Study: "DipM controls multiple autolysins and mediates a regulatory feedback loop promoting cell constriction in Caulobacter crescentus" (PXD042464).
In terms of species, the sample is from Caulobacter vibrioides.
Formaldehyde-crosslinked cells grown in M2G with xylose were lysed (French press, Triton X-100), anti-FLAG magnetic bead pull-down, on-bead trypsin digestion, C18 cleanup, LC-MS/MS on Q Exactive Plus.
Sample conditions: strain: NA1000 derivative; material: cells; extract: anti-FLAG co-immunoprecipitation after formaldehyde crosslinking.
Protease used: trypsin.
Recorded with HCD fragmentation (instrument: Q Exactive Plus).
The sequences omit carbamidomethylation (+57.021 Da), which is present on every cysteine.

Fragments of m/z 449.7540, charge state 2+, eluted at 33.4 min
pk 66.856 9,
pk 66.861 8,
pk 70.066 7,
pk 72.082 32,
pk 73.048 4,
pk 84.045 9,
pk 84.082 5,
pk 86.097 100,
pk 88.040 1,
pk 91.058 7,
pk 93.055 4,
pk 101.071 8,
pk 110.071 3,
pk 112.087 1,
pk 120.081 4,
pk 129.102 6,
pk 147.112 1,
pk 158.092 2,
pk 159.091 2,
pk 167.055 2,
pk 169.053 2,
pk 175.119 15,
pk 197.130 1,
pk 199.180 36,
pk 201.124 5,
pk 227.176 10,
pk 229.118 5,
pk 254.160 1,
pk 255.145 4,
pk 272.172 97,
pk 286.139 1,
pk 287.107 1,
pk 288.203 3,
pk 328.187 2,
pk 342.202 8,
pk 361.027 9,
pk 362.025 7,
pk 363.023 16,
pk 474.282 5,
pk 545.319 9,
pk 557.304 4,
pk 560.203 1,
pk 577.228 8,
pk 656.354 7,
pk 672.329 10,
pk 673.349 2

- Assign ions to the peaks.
  175.119 y1; 272.172 y2; 557.304 y5; 672.329 y6; 227.176 b2; 342.202 b3; 158.092 y1-NH3; 254.160 y2-H2O; 255.145 y2-NH3; 199.180 a2; 201.124 int(LD-CO); 229.118 int(LD); 286.139 int(DLG); 70.066 P immonium; 86.097 L/I immonium; 88.040 D immonium; 112.087 R-NH3 immonium

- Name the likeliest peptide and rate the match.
  LLDLGDPR
ID confidence: 0.98
Could also be: nothing close

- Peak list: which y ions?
  y1, y2, y5 and y6.

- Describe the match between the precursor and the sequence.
  By calculation the m/z is 449.7533, which means an error of +1.6 ppm.

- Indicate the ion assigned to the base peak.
  The peak at m/z 86.097 belongs to L/I immonium, i.e. the immonium ion of leucine or isoleucine.